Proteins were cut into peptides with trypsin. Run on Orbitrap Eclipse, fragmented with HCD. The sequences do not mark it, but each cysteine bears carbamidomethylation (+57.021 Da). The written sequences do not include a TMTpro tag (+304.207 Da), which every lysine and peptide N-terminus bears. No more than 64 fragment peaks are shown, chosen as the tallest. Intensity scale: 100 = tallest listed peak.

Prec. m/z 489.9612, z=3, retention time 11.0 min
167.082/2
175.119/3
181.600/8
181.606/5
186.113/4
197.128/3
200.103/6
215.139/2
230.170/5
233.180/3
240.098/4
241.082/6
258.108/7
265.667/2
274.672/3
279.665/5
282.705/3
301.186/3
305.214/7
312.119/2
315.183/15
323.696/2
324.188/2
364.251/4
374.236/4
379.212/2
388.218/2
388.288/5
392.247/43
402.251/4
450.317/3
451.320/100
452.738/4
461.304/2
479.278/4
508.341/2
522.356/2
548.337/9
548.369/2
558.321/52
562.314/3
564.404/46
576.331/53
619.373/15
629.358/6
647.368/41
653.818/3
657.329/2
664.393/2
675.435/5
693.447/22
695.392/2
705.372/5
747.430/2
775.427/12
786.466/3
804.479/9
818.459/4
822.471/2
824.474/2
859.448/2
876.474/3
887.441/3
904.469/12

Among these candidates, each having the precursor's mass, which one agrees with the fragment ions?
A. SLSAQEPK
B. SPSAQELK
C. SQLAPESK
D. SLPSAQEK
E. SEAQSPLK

Option B, SPSAQELK. How many b and y ions match? 3 for A, 9 for B, 2 for C, 2 for D and 5 for E.

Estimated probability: 98%
Fragment annotation: 451.320 is y1, 564.404 is y2, 282.705 is y2^2, 693.447 is y3, 392.247 is b1, 576.331 is b3, 647.368 is b4, 775.427 is b5, 904.469 is b6, 675.435 is y3-H2O, 804.479 is y4-NH3, 402.251 is y4-H2O^2, 558.321 is b3-H2O, 629.358 is b4-H2O, 887.441 is b6-NH3, 364.251 is a1, 461.304 is a2, 548.337 is a3, 619.373 is a4, 747.430 is a5, 876.474 is a6, 200.103 is int. AQ, 240.098 is int. QE-H2O, 258.108 is int. QE, 305.214 is tag ion